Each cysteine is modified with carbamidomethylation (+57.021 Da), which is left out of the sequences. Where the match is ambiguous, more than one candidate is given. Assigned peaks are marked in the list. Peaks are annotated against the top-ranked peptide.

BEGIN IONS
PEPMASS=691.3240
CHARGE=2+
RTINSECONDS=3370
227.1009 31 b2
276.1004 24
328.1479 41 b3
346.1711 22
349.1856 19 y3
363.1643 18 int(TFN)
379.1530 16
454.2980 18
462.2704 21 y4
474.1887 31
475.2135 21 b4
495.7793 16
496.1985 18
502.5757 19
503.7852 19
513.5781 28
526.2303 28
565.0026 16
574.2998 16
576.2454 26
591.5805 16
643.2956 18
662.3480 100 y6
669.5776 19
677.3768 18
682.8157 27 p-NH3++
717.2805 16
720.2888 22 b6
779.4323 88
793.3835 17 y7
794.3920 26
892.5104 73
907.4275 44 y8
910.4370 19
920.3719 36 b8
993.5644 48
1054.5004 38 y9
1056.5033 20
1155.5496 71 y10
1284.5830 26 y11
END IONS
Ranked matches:
  PETFNMAEIMAK, 0.99
Theoretical neutral mass: 1380.6418 Da
Mass error: -6.0 ppm
Backbone bonds with an ion: 8 of 11
Precursor neutral mass: 1380.633 Da
Specificity: one end was not made by the enzyme
Stretches of unproven order: A7-E8, M10-K12

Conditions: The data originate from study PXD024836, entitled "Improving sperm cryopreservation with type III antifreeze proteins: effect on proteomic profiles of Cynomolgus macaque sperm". Sample details: organism: Macaca fascicularis; material: sperm. Enzyme used for proteolysis: trypsin. MS instrument: timsTOF Pro.